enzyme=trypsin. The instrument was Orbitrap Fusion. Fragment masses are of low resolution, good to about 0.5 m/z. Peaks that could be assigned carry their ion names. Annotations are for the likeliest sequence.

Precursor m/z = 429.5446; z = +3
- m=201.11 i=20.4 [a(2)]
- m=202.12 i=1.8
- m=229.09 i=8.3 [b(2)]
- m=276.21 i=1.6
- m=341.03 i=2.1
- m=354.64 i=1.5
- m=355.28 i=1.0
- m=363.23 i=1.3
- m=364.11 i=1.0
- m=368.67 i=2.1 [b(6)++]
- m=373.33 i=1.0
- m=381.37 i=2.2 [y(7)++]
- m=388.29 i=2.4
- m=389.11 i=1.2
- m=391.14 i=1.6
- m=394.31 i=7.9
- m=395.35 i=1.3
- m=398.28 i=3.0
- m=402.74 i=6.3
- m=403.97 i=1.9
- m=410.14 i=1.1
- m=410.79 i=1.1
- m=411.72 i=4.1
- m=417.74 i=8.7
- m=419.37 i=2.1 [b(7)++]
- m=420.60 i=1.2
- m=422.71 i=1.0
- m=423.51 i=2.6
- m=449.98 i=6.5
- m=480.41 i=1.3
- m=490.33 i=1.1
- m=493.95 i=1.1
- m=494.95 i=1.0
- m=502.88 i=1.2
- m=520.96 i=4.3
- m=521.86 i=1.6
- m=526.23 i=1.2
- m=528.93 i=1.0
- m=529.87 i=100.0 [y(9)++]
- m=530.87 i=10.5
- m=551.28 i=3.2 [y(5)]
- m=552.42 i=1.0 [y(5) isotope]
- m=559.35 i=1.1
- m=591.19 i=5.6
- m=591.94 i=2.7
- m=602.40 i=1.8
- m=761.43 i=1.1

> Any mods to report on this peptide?
Yes. Present: carbamidomethylation on C3.

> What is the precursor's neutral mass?
1285.612 Da, obtained as 3 × (m/z − 1.00728).

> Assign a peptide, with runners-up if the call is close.
DIC[Carbamidomethyl]HPITSSTR, 99%